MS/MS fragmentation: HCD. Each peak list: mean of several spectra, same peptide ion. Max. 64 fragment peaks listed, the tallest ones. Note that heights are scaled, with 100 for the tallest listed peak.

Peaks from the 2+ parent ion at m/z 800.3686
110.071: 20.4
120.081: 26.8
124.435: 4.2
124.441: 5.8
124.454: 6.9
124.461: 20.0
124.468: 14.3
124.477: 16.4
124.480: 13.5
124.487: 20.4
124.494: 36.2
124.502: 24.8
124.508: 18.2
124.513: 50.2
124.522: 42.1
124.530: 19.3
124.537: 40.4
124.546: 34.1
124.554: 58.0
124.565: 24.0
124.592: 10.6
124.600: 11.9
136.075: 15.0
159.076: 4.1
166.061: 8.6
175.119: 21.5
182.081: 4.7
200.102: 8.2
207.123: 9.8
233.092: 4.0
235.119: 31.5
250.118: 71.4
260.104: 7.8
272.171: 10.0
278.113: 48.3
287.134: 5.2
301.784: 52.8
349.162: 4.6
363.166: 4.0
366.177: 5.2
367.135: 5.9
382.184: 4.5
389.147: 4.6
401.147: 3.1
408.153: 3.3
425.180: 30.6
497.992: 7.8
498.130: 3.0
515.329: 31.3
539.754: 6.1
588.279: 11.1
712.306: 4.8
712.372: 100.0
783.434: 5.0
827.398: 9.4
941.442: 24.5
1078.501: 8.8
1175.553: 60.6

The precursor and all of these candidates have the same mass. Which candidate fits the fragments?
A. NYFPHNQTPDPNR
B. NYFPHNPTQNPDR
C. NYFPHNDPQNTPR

C, peptide NYFPHNDPQNTPR. How many b and y ions does each candidate match? 9 for A, 9 for B and 11 for C.

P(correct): 99%
Ions assigned: 110.071: immonium H, 120.081: immonium F, 136.075: immonium Y, 175.119: y1, 207.123: internal PH-CO, 235.119: internal PH, 250.118: a2, 260.104: b2-H2O, 272.171: y2, 278.113: b2, 349.162: internal PHN, 367.135: internal HND, 382.184: internal FPH, 408.153: b3-NH3, 425.180: b3, 539.754: y9++, 588.279: y10++, 712.372: y6, 827.398: y7, 941.442: y8, 1078.501: y9, 1175.553: y10